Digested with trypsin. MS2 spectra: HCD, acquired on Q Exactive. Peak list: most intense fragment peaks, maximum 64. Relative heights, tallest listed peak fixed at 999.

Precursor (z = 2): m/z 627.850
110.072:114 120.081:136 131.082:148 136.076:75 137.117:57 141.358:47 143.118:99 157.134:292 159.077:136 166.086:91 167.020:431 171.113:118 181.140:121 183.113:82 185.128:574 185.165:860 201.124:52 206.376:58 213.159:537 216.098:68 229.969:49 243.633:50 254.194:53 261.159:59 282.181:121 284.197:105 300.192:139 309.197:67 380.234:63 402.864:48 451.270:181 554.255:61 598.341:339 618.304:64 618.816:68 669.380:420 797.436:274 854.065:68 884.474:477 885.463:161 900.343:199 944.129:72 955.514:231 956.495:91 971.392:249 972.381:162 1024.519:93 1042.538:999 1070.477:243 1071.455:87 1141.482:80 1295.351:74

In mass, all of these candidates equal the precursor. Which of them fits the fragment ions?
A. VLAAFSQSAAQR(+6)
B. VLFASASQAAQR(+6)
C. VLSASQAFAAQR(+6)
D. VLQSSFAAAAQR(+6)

Option: C; peptide: VLSASQAFAAQR(+6). Ion matches (b and y): 7 for A, 6 for B, 12 for C and 6 for D.

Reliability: 99%
Marked peaks: 1042.538 y10+, 185.165 a2+, 213.159 b2+, 884.474 y8+, 669.380 y6+, 598.341 y5+, 797.436 y7+, 955.514 y9+, 451.270 y4+, 131.082 internal SA-CO, 300.192 b3+, 159.077 internal SA, 120.081 imm(F), 282.181 b3-H2O+, 181.140 y1+, 1024.519 y10-H2O+, 183.113 internal LS-H2O, 216.098 internal SQ, 309.197 y2+, 380.234 y3+, 201.124 internal LS